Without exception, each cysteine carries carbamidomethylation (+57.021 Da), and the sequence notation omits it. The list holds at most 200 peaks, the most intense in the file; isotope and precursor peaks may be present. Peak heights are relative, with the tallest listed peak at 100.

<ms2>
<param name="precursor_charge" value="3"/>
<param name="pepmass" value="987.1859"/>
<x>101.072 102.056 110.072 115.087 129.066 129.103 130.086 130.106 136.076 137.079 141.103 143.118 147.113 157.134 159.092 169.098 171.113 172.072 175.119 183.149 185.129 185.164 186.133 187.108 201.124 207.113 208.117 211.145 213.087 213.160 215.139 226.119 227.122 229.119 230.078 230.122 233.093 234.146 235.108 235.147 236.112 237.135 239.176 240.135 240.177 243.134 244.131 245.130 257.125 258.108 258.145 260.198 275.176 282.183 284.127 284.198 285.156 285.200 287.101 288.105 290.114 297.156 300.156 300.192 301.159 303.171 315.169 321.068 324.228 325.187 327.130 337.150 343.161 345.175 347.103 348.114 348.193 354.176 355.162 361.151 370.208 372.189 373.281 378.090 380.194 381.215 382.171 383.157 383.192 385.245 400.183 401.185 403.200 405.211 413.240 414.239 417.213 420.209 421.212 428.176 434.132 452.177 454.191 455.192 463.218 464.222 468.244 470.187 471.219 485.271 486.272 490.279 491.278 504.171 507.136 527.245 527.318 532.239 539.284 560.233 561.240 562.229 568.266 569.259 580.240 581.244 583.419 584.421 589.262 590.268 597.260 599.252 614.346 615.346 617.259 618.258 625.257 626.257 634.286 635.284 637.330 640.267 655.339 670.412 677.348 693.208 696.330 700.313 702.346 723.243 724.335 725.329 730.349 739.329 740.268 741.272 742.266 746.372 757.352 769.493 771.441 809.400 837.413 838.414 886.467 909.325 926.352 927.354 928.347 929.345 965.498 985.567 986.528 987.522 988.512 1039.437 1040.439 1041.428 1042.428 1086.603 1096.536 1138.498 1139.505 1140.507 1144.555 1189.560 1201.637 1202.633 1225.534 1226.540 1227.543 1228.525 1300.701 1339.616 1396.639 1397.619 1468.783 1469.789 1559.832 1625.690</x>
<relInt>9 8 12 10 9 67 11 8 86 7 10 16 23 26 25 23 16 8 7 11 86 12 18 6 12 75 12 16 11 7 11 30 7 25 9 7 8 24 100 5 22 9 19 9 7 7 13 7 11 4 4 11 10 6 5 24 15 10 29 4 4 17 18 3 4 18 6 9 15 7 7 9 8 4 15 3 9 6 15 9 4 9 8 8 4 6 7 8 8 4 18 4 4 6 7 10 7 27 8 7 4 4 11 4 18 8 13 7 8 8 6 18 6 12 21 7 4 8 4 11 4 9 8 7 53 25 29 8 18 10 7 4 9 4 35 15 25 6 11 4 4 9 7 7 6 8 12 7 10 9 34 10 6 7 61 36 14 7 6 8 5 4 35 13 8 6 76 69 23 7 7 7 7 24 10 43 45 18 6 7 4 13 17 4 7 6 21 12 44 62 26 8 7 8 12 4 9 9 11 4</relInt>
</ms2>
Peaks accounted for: y1 +K at 147.113, y2 +L at 260.198, y3 +L at 373.281, y5 +PL at 583.419, y6 +W at 769.493, y8 +SE at 985.567, y10 +DT at 1201.637, y11 +V at 1300.701, b2 +GA at 129.066, b3 +E at 258.108, b6 +TEH at 625.257, b7 +V at 724.335, b8 +I at 837.413, b9 +K at 965.498, b14 2+ at 746.372, y1-H2O at 129.103, y1-NH3 at 130.086, b5-H2O at 470.187, a2 at 101.072, a6 at 597.260, a7 at 696.330, E immonium at 102.056, H immonium at 110.072, W immonium at 159.092, y1-H2O isotope at 130.106, y5 isotope at 584.421, b6 isotope at 626.257, b8 isotope at 838.414, y10 isotope at 1202.633
Call: GAETEHVIKPQATEPAVDTSEWPLLLK (confidence 90%)
Calculated mass: 2958.5339 Da; Precursor error: +0.7 ppm; Cleavages seen: 15 of 26; Protein: H/ACA ribonucleoprotein complex subunit CBF5 (NCU01290, Q1K6T3); Residues: 2-28; Protein's organism: Neurospora crassa; Precursor neutral mass: 2958.536 Da; Residues whose order the peaks leave open: G1-A2, T4-H6, P10-E14, P15-A16, D18-T19, S20-E21, P23-L24

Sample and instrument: Organism: Neurospora crassa. Conditions of this sample: strain: FGSC 2489; genotype: wild type; medium: Vogel's salts, pre-grown on 2% sucrose; treatment: D-galacturonic acid + L-rhamnose; dose: 1 mM each; time: 2 minute. Proteolysis: trypsin. MS instrument: Q Exactive.